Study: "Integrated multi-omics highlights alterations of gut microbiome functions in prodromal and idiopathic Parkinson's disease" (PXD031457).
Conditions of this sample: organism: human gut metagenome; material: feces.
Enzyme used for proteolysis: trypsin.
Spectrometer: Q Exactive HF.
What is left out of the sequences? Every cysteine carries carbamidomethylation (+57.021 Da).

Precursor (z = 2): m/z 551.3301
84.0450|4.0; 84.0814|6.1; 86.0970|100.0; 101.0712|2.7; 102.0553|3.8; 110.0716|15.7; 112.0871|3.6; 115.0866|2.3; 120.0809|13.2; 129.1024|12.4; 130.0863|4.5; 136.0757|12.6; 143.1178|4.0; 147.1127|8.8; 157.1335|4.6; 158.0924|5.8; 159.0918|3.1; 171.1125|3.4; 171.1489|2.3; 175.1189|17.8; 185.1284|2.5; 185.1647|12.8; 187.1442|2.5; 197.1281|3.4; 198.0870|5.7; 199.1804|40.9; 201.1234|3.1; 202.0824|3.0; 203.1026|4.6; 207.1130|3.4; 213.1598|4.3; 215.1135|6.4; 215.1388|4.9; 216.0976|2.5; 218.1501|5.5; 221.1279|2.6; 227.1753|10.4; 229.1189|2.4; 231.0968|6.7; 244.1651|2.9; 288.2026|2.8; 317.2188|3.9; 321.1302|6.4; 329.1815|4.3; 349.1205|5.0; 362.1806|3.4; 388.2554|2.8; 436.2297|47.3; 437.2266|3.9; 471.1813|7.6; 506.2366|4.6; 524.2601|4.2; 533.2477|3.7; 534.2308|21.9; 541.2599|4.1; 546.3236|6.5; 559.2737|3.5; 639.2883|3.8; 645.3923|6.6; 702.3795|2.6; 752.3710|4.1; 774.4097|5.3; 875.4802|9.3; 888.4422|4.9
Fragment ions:
* 84.0450 = imm E-H2O
* 84.0814 = imm K-NH3
* 86.0970 = imm L/I
* 102.0553 = imm E
* 129.1024 = y1-H2O
* 130.0863 = y1-NH3
* 147.1127 = y1
* 199.1804 = a2
* 201.1234 = y2-NH3
* 218.1501 = y2
* 227.1753 = b2
* 317.2188 = y3
* 329.1815 = VSAA internal
* 388.2554 = y4
* 546.3236 = y6
* 645.3923 = y7
* 875.4802 = y9
Proposed sequence: LITEVSAAVAK, probability 99%
Formula: C49H88N12O16
Calculated monoisotopic mass: 1100.6441 Da
Mass error: +1.4 ppm
Neutral mass: 1100.646 Da
Order not shown by the fragments: T3-E4, S6-A7